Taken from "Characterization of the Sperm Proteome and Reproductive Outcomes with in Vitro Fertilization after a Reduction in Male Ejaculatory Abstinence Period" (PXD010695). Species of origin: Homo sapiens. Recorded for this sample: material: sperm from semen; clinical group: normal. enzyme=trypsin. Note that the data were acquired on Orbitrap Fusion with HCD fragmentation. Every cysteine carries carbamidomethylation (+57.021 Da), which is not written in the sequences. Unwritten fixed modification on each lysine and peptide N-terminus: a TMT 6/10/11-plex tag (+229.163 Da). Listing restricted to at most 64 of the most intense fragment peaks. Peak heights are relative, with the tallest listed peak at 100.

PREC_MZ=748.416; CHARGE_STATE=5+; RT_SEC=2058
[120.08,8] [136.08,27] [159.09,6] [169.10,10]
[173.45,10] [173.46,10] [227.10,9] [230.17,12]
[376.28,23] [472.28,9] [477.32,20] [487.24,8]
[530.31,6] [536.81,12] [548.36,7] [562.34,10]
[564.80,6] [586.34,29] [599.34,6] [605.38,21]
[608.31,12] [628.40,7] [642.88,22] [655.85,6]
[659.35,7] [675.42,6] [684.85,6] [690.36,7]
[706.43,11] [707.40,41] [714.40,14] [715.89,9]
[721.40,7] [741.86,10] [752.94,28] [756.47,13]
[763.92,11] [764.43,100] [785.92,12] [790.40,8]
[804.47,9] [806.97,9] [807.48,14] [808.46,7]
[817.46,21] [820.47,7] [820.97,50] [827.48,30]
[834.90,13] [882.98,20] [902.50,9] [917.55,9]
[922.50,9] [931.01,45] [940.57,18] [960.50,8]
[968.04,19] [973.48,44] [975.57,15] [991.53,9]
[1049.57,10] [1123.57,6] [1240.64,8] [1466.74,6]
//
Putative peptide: GKSPDEVLENIYGLMEGKDPATTGATK (confident, 99%)
Mods: only the fixed ones; Elemental formula: C153[13C]16H277N35[15N]4O52S; Calculated monoisotopic mass: 3737.0369 Da; Matched intensity: 62%; Bonds covered: 19 of 26; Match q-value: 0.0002; From protein: Tubulin polymerization-promoting protein family member 2 (TPPP2, P59282); Species: Homo sapiens; Order not shown by the fragments: G1-D5, G17-D19, P20-A21
Peak annotations: b10++ = 764.43, b11++ = 820.97, b13++ = 931.01, b9++ = 707.40, b7++ = 586.34, y11++ = 752.94, immonium Y = 136.08, y1 = 376.28, b8++ = 642.88, y12++ = 817.46, y4 = 605.38, y2 = 477.32, y13++ = 882.98, y15++ = 968.04, y8 = 975.57, y6 = 807.48, b6++ = 536.81, whole tag = 230.17, y5 = 706.43, internal-PA = 169.10, y16++ = 1049.57, b5++ = 472.28, b12++ = 902.50, b13-NH3++ = 922.50, internal-EGKD = 659.35, y3 = 548.36, y12-H2O++ = 808.46, internal-GKD = 530.31